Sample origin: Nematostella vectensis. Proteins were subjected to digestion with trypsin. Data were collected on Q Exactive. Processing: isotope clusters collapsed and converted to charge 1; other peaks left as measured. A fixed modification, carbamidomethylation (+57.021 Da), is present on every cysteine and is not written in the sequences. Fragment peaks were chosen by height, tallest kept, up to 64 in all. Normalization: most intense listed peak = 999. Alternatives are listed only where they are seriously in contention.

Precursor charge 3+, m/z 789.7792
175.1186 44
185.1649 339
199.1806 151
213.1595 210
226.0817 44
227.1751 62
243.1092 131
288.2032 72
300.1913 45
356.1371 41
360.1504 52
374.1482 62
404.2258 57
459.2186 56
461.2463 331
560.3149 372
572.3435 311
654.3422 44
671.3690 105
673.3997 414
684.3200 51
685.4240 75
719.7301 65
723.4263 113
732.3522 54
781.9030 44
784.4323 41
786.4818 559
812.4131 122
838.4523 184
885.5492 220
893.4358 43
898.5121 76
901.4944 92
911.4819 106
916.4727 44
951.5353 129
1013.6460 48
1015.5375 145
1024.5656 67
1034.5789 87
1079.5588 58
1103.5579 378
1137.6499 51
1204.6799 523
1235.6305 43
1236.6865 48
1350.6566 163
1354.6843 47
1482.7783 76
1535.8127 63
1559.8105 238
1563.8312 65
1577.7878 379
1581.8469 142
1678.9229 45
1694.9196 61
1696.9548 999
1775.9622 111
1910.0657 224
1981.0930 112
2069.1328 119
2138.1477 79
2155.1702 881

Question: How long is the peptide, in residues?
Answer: It has 23 residues.

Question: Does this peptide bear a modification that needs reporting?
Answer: No, none to report.

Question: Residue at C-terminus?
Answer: R, that is, arginine.

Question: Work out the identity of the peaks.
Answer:
- 175.1186: y1 +R
- 404.2258: y4 +GAT
- 461.2463: y5 +G
- 560.3149: y6 +V
- 673.3997: y7 +L
- 786.4818: y8 +I
- 885.5492: y9 +V
- 1013.6460: y10 +K
- 1696.9548: y16
- 898.5121: y17(2+) +V
- 1910.0657: y18 +N
- 1981.0930: y19 +A
- 1034.5789: y20(2+) +S
- 2155.1702: y21 +S
- 213.1595: b2 +VL
- 300.1913: b3 +S
- 671.3690: b7
- 1354.6843: b13
- 1482.7783: b14 +K
- 1581.8469: b15 +V
- 1694.9196: b16 +I
- 2138.1477: y21-NH3
- 654.3422: b7-NH3
- 1563.8312: b15-H2O
- 185.1649: a2
- 199.1806: int. IL-CO
- 227.1751: int. IL
- 360.1504: int. SSAN
- 684.3200: int. PKDEVD

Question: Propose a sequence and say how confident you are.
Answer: VLSSANVPKDEVDKVILVGGATR
Chance of being right: 0.99

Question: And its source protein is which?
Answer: Heat shock 70 kDa protein 14 (NEMVEDRAFT_v1g79267, A7RF55), residues 315 to 337.

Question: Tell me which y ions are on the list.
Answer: y1, y4, y5, y6, y7, y8, y9, y10, y16, y17, y18, y19, y20 and y21.